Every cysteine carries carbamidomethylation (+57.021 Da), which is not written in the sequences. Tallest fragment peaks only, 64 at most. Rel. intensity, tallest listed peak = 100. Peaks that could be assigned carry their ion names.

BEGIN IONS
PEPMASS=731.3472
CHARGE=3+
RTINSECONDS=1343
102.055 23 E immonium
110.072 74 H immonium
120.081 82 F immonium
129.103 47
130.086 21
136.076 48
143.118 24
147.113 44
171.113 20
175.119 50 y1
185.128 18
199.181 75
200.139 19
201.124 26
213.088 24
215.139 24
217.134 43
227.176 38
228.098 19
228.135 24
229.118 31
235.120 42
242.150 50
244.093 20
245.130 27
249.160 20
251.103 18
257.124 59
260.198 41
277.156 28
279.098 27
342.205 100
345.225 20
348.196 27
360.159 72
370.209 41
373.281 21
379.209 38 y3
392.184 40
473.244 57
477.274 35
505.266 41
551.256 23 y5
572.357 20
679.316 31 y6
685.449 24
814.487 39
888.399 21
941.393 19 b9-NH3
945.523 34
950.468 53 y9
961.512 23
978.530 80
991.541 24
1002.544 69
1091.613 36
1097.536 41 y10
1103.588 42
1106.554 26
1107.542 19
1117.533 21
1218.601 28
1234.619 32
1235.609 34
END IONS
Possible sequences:
1) QENGPDVFAHFSAIQGDGFR | very likely
Calculated mass: 2191.0083 Da
Intensity explained: 19%
Backbone bonds with an ion: 6 of 19
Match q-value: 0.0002
Order taken from the database: Q1-H10, S12-I14, G16-D17, G18-F19
Another precursor seems to contribute: AANLIGGGLYGVDLK [z=2] - 147.11 = y1, 257.12 = b3, 260.20 = y2, 370.21 = b4, 978.53 = y10, 1091.61 = y11

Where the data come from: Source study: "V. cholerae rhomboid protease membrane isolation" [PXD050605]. Taxonomy: Vibrio cholerae O1 biovar El Tor str. N16961. Sample details: strain: N16961; material: membrane fraction; fraction: gel band 10. Enzymatic digestion was performed using trypsin. Mass spectrometer used: Orbitrap Fusion Lumos.